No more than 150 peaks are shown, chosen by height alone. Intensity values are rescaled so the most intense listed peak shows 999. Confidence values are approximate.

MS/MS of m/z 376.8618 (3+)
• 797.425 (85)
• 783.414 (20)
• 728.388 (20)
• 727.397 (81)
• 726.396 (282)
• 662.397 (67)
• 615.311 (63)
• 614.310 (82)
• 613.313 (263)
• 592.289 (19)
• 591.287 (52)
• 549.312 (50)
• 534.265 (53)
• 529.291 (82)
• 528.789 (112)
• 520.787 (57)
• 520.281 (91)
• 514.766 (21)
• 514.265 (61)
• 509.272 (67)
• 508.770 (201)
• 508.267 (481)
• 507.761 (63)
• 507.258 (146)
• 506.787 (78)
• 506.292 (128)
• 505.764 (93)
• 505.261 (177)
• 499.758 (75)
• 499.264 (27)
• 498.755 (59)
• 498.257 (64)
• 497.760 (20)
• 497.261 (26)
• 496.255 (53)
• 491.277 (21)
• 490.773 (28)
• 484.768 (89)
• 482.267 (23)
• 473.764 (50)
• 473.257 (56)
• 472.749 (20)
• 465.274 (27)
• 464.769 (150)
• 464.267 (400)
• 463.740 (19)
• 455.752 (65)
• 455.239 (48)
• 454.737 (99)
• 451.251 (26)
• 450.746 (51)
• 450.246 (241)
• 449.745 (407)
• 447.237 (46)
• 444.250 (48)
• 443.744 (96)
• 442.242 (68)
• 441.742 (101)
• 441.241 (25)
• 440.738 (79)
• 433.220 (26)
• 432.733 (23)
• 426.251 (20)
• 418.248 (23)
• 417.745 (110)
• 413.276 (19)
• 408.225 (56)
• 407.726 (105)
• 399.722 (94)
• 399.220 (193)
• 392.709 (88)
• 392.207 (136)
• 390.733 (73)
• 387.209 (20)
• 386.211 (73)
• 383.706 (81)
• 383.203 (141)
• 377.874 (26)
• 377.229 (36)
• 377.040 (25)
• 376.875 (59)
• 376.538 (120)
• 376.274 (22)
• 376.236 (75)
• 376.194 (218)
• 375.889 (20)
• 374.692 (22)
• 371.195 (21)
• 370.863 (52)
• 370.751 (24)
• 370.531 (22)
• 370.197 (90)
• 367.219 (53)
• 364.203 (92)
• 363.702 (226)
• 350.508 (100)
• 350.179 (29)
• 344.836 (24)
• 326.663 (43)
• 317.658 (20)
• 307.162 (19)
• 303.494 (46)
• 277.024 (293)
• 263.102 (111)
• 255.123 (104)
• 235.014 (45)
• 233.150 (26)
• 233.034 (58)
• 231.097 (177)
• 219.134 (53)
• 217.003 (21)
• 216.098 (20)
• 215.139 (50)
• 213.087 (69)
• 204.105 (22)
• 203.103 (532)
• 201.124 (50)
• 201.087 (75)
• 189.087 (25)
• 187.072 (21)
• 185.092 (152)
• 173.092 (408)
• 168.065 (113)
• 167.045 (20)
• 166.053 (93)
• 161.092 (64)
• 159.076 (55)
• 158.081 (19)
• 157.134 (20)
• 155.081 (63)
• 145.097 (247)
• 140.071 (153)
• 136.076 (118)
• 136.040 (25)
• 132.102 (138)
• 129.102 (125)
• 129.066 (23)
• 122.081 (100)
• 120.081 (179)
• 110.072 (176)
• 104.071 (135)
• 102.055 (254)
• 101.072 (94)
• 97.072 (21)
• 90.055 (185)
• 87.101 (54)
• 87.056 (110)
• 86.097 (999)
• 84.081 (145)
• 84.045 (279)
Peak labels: y1 = 166.053 | y4 = 613.313 | y4++ = 307.162 | y5 = 726.396 | y5++ = 363.702 | y6++ = 399.220 | y7++ = 449.745 | y8++ = 514.265 | b2 = 231.097 | b8++ = 482.267 | y3-NH3 = 433.220 | y4-CH4SO = 549.312 | y5-CH4SO = 662.397 | y6-CH4SO++ = 367.219 | y7-CH4SO++ = 417.745 | y7-H2O++ = 440.738 | y8-H2O++ = 505.261 | b2-H2O = 213.087 | b5-H2O = 498.257 | b8-H2O++ = 473.257 | a2 = 203.103 | parent-H2O+++ = 370.863 | imm. E-H2O = 84.045 | imm. K-NH3 = 84.081 | imm. L/I = 86.097 | imm. E = 102.055 | imm. Y = 136.076 | imm. L/I M+1 = 87.101 | a2 M+1 = 204.105 | y5++ M+1 = 364.203 | parent-H2O+++ M+1 = 371.195 | y6++ M+1 = 399.722 | y7-CH4SO++ M+1 = 418.248 | y7-H2O++ M+1 = 441.241 | y7++ M+1 = 450.246 | y7++ M+2 = 450.746 | y7++ M+3 = 451.251 | b5-H2O M+1 = 499.264 | y8-H2O++ M+1 = 505.764 | y8++ M+1 = 514.766 | y5 M+1 = 727.397
Peptide candidates:
* TETALYRKM[Oxidation] (99%)
Bond coverage: 6 of 8 | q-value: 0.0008 | Taxon: Homo sapiens

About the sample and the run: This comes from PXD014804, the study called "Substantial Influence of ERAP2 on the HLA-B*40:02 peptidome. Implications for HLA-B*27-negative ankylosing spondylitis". Organism(s): Homo sapiens. Sample conditions: strain: HMy2.C1R transfected with HLA-B*40:02; material: B lymphoblastoid cells; extract: HLA class I-bound peptides (W6/32 immunoaffinity, acid elution). No digest: the peptides were measured without adding a protease. Fragmentation was carried out by HCD, with Q Exactive as the instrument.